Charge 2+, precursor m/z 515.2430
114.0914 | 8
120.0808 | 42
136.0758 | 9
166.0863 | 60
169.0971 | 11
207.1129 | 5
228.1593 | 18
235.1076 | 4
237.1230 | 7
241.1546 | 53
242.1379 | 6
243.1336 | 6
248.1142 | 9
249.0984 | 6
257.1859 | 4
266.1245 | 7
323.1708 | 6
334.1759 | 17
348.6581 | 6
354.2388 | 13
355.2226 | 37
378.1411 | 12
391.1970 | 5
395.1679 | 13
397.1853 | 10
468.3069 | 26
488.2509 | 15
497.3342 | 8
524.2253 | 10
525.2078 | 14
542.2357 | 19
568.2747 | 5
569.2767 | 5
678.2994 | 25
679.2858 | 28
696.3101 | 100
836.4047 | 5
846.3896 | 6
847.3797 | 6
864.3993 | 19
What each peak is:
120.08 → Imm-F
166.09 → y1
169.10 → int. PA
237.12 → y2
248.11 → b2-H2O
249.10 → b2-NH3
266.12 → b2
323.17 → int. PGPA
334.18 → y3
348.66 → b6^2
378.14 → b3-NH3
391.20 → y4
395.17 → b3
397.19 → b7^2
488.25 → y5
524.23 → b4-H2O
525.21 → b4-NH3
542.24 → b4
678.30 → b6-H2O
679.29 → b6-NH3
696.31 → b6
836.40 → a8
846.39 → b8-H2O
847.38 → b8-NH3
864.40 → b8
Peptide call: QHEFPGPAF [99%]
Elemental formula: C49H64N12O13
Monoisotopic mass: 1028.4716 Da
Precursor error: -0.1 ppm
Explained intensity: 69%
Backbone bonds with an ion: 7 of 8
Source protein: E3 ubiquitin-protein ligase RNF216 (RNF216, Q9NWF9)
Location: 209-217
Taxon: Homo sapiens

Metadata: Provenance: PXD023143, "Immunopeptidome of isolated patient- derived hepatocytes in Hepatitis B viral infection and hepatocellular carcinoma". The sample material stems from Homo sapiens. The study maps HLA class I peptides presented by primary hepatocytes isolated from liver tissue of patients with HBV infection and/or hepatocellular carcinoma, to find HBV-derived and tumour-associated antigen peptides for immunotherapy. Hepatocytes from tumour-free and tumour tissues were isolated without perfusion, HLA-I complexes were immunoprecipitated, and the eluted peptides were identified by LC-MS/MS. Sample conditions: extract: HLA-I bound peptides (immunoprecipitation). These are peptides measured without any protease digest. Acquisition: HCD on Orbitrap Fusion Lumos.